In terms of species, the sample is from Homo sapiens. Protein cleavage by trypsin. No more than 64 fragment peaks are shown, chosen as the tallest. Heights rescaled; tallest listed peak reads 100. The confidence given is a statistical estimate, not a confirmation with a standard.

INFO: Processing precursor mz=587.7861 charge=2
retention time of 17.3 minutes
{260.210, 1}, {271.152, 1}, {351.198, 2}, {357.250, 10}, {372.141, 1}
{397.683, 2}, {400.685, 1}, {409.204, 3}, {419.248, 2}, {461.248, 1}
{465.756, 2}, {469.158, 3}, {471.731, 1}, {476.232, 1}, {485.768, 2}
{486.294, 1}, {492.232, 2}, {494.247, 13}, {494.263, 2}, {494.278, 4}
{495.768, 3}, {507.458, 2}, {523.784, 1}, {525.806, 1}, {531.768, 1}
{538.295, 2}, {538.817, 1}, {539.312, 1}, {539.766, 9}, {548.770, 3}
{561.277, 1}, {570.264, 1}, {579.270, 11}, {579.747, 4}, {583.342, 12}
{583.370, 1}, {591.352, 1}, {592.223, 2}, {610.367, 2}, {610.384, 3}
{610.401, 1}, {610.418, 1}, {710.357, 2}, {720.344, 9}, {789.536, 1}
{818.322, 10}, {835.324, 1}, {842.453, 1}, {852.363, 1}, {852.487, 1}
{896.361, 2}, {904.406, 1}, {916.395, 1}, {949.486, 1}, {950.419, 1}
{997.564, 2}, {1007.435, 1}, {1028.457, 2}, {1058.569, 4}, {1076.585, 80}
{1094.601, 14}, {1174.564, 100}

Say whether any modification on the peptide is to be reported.
Yes, list phosphorylation on S5.

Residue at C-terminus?
That is lysine (K).

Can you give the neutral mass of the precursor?
Take the m/z, subtract 1.00728, multiply what remains by 2, and you get 1173.558 Da.

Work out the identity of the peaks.
357.25 y3 +PLK, 486.29 y4 +E, 583.34 y5 +P, 271.15 b2 +NR, 592.22 b5 +GPS[Phospho], 818.32 b7 +PE, 1028.46 b9 +PL, 494.25 b5-98, 720.34 b7-98, 409.20 b8-98^2, 579.27 parent-17^2, 1174.56 parent

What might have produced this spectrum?
NRGPS[Phospho]PEPLK [firm, 99%]

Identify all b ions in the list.
b2, b5, b7 and b9.

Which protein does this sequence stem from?
Centromere protein I (CENPI, Q92674), residues 280 to 289.